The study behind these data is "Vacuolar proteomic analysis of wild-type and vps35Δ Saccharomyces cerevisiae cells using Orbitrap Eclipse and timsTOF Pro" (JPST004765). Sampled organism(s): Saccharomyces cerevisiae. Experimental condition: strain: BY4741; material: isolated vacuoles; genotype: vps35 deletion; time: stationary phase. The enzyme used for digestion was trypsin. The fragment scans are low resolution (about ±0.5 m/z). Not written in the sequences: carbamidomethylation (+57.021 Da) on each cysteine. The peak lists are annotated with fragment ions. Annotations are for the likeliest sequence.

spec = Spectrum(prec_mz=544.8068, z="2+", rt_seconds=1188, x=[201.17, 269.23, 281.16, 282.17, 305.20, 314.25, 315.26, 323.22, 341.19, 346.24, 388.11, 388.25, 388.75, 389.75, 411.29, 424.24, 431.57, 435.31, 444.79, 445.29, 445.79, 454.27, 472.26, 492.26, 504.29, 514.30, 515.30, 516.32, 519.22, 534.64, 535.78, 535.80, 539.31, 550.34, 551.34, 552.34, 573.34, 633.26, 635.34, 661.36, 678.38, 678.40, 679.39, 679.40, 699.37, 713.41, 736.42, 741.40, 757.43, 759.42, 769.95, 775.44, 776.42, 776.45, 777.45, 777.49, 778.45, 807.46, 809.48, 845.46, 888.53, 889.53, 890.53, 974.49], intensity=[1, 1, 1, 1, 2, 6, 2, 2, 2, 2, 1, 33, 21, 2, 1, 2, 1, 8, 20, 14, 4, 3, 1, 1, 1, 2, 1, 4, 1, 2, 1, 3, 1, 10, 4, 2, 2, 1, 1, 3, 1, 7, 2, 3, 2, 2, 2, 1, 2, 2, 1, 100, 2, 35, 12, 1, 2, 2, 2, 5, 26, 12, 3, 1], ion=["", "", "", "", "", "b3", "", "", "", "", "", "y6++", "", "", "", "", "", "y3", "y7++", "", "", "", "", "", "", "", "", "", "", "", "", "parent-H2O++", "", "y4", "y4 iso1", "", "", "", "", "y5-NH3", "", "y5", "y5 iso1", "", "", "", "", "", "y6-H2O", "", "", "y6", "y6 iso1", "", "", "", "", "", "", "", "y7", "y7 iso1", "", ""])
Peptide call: TVLPQDLFR - 0.99
Mods: none; Formula: C50H81N13O14; Intensity explained: 59%; Bonds covered: 5 of 8; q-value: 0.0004; Protein: Protein COS6 (COS6, P53344); Protein positions: 25-33; Species: Saccharomyces cerevisiae